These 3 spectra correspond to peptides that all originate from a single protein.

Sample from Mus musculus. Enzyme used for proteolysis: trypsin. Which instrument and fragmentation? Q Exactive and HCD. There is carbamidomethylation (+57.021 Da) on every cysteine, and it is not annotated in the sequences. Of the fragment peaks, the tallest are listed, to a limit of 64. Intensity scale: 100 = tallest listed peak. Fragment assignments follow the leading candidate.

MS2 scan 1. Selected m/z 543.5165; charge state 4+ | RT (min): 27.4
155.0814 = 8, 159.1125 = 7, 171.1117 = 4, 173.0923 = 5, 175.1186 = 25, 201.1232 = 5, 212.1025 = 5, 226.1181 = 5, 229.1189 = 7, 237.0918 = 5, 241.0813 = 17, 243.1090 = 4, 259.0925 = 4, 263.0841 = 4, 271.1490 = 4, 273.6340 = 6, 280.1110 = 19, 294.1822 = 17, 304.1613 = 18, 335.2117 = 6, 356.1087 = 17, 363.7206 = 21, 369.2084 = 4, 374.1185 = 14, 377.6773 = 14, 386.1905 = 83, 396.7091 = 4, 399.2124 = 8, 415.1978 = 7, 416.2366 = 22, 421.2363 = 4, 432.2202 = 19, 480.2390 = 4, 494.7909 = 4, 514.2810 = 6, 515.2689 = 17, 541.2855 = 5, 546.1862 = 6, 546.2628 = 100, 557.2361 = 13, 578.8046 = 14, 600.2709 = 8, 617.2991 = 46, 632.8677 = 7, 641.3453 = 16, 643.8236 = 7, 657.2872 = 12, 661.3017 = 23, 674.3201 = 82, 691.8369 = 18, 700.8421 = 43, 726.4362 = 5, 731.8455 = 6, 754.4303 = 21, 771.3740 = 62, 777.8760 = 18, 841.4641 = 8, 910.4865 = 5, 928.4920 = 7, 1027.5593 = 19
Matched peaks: 175.1186 y1, 304.1613 y2, 432.2202 y3, 546.2628 y4, 273.6340 y4^2, 617.2991 y5, 674.3201 y6, 771.3740 y7, 386.1905 y7^2, 271.1490 b2, 399.2124 b3, 641.3453 b4, 754.4303 b5, 841.4641 b6, 421.2363 b6^2, 928.4920 b7, 1027.5593 b8, 514.2810 b8^2, 578.8046 b9^2, 700.8421 b11^2, 777.8760 b13^2, 415.1978 y3-17, 600.2709 y5-17, 657.2872 y6-17, 377.6773 y7-17^2, 369.2084 b5-17^2, 910.4865 b7-18, 691.8369 b11-18^2, 726.4362 a5, 155.0814 int PG, 201.1232 int LS, 226.1181 int PGA, 229.1189 int VE, 241.0813 int EE-18, 243.1090 int NQ, 259.0925 int EE, 356.1087 int EED-18, 374.1185 int EED
Top hit: RNQK[GG]LSSVEEDPGANQER - almost certain, 99%

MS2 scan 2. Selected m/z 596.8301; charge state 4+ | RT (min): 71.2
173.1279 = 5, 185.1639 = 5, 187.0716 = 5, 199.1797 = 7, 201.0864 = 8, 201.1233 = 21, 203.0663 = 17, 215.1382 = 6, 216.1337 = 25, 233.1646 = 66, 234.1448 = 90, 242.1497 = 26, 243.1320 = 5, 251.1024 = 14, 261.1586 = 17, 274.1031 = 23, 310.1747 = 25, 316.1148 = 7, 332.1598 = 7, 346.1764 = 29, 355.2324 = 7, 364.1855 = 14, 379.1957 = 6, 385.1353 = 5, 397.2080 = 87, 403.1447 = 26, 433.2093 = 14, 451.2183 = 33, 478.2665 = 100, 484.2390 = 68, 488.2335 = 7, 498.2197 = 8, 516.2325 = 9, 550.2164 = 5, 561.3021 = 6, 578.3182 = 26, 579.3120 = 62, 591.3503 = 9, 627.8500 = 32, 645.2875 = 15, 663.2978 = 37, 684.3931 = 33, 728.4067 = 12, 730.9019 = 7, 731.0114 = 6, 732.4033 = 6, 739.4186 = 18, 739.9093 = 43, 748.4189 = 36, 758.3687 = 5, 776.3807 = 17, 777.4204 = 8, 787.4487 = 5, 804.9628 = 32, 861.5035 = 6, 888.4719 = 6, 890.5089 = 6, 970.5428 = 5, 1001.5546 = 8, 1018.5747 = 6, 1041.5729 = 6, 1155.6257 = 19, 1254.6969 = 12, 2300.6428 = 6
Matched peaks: 310.1747 y2, 478.2665 y4, 591.3503 y5, 728.4067 y6, 970.5428 y7, 1041.5729 y8, 1155.6257 y9, 578.3182 y9^2, 1254.6969 y10, 627.8500 y10^2, 684.3931 y11^2, 748.4189 y12^2, 804.9628 y13^2, 861.5035 y14^2, 261.1586 b2, 663.2978 b6, 776.3807 b7, 364.1855 y3-17, 739.9093 y12-17^2, 645.2875 b6-18, 758.3687 b7-18, 888.4719 b15-18^2, 233.1646 a2, 173.1279 int LS-28, 187.0716 int DA, 201.0864 int AE, 201.1233 int LS, 203.0663 int SD, 215.1382 int EI-28, 242.1497 int IQ, 243.1320 int EI, 274.1031 int SDA, 316.1148 int DAE, 332.1598 int PAY, 355.2324 int IIQ, 403.1447 int SDAE
Top hit: FLSDAEIIQLVNAK[GG]HIPAYK - almost certain, 99%

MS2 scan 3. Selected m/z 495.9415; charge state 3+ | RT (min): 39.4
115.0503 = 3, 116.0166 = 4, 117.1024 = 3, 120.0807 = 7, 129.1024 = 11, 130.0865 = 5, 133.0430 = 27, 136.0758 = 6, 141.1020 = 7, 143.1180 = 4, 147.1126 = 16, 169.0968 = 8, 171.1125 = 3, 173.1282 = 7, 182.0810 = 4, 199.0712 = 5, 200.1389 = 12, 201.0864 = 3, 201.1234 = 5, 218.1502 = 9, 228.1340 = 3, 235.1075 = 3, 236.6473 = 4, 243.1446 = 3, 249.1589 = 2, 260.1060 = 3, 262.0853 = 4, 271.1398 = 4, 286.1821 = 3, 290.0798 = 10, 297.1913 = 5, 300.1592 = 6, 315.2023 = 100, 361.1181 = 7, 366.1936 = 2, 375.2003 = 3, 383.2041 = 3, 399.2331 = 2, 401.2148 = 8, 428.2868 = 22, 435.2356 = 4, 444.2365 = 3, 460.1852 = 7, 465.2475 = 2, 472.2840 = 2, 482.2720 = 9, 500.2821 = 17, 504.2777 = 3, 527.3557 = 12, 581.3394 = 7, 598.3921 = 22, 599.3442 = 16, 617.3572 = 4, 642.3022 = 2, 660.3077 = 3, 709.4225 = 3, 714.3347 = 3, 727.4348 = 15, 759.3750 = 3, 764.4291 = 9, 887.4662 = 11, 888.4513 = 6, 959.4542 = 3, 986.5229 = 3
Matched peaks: 147.1126 y1, 218.1502 y2, 315.2023 y3, 428.2868 y4, 527.3557 y5, 598.3921 y6, 727.4348 y7, 887.4662 y8, 444.2365 y8^2, 401.2148 b3, 500.2821 b4, 759.3750 b6, 959.4542 b8, 129.1024 y1-18, 130.0865 y1-17, 200.1389 y2-18, 201.1234 y2-17, 297.1913 y3-18, 709.4225 y7-18, 435.2356 y8-18^2, 383.2041 b3-18, 482.2720 b4-18, 581.3394 b5-18, 472.2840 a4, 141.1020 int PA-28, 143.1180 int AV-28, 169.0968 int PA, 171.1125 int AV, 201.0864 int EA, 260.1060 int VC, 262.0853 int CE-28, 290.0798 int CE, 361.1181 int CEA, 460.1852 int VCEA, 133.0430 C(cam) immonium
Top hit: GK[GG]TVVCEAVIPAK - almost certain, 99%

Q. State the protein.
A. 3-hydroxy-3-methylglutaryl-coenzyme A reductase (Hmgcr, Q01237).

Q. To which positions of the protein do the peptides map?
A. RNQKLSSVEEDPGANQER (378-395), FLSDAEIIQLVNAKHIPAYK (460-479), GKTVVCEAVIPAK (702-714).

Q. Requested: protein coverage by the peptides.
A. 51 of 887 residues, which is 6%.